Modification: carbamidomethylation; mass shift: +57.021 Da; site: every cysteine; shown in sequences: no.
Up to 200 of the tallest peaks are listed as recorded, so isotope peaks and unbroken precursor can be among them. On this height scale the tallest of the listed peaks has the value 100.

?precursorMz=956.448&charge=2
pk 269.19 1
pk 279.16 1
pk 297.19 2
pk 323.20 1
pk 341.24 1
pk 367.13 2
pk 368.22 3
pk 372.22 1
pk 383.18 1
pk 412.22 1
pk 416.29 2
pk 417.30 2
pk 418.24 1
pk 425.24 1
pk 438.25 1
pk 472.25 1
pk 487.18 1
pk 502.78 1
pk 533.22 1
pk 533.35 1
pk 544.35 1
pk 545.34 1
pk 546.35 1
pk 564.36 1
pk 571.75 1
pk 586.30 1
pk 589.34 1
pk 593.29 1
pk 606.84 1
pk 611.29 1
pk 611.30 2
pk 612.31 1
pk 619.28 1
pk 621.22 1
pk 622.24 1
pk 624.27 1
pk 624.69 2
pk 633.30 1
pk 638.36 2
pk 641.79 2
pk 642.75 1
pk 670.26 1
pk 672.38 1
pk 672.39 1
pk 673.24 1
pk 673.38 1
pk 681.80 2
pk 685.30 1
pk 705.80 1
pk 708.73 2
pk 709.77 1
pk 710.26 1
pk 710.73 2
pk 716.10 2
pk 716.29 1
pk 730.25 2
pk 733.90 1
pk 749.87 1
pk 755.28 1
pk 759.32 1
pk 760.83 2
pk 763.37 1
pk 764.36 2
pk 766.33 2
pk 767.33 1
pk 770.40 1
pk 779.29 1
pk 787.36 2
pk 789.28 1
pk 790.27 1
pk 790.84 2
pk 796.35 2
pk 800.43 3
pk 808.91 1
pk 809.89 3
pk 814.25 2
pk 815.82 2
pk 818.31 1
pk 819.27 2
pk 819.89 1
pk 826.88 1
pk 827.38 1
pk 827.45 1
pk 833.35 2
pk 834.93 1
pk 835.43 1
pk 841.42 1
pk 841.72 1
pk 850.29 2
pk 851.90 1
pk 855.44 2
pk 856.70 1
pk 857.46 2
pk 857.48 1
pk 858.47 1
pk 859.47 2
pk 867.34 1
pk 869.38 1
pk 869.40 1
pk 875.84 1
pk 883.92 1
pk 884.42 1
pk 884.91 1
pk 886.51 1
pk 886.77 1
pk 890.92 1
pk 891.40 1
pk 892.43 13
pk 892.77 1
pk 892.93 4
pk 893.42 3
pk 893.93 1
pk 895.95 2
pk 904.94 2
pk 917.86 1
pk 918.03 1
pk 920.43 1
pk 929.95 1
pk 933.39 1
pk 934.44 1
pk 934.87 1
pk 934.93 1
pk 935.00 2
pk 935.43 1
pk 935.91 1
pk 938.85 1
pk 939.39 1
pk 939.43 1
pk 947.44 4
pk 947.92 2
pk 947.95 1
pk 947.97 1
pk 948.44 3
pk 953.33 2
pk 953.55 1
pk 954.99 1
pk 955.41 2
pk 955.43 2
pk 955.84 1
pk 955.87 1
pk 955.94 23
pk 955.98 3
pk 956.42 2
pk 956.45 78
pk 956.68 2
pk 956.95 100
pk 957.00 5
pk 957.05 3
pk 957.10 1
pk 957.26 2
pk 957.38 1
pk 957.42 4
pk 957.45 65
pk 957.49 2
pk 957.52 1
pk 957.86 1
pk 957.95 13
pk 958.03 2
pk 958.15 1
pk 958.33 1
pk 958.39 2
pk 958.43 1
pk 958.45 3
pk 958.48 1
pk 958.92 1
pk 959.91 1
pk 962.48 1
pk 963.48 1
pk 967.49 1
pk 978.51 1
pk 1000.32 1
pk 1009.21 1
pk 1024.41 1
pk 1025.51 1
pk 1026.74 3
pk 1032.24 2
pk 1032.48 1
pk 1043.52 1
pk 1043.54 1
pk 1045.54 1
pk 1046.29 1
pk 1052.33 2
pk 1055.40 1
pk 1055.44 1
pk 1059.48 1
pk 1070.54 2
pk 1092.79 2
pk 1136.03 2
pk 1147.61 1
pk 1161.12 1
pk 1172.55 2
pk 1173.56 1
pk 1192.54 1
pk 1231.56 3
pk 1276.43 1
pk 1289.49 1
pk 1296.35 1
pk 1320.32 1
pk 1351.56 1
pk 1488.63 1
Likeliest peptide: GAPAAGGEEEWGQQQRQL, 0.99
PTMs: none | Elemental formula: C80H122N26O29 | Calculated monoisotopic mass: 1910.8871 Da | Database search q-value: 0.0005 | Taxon: Homo sapiens
Peak labels:
mz,ion
416.29,y3 +RQL
544.35,y4 +Q
672.39,y5 +Q
800.43,y6 +Q
857.46,y7 +G
1043.54,y8 +W
1172.55,y9 +E
892.43,y16++
297.19,b4
368.22,b5 +A
425.24,b6 +G
611.30,b8 +GE
869.40,b10 +EE
1055.40,b11 +W
1025.51,y8-H2O
279.16,b4-H2O
593.29,b8-H2O
1351.56,b14-NH3
269.19,a4
947.44,p-H2O++
612.31,b8 iso1
1173.56,y9 iso1

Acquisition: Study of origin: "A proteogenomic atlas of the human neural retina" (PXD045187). Taxon: Homo sapiens. Conditions of this sample: material: neural retina; clinical group: healthy (no visual impairment). Digestion protease: chymotrypsin. Which instrument? timsTOF Pro 2. MS2 resolution: low (0.5 m/z tolerance).